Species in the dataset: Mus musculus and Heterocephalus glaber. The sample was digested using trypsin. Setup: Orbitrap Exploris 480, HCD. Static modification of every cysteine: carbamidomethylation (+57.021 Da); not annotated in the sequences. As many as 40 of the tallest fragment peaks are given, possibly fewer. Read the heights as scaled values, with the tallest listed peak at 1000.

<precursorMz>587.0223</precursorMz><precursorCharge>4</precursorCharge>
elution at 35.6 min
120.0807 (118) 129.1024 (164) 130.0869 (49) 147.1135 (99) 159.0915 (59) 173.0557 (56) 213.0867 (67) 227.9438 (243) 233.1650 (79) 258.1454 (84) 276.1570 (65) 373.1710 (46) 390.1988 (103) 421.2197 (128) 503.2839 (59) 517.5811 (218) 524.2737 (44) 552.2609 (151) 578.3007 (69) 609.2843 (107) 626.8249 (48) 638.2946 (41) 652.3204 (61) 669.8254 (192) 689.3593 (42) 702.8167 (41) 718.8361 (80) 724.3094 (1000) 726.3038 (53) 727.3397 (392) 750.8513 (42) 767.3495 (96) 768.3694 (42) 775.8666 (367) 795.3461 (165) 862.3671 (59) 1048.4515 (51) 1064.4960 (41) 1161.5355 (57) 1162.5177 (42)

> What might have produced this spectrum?
RYTMGDAPDYDRSQWLNEK, 99%

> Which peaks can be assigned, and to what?
147.1135 y1, 276.1570 y2, 390.1988 y3, 503.2839 y4, 689.3593 y5, 669.8254 y10++, 727.3397 y11++, 775.8666 y12++, 517.5811 y12+++, 421.2197 b3, 552.2609 b4, 609.2843 b5, 724.3094 b6, 795.3461 b7, 129.1024 y1-H2O, 130.0869 y1-NH3, 258.1454 y2-H2O, 373.1710 y3-NH3, 767.3495 y12-NH3++, 173.0557 internal GD, 213.0867 internal PD, 159.0915 immonium W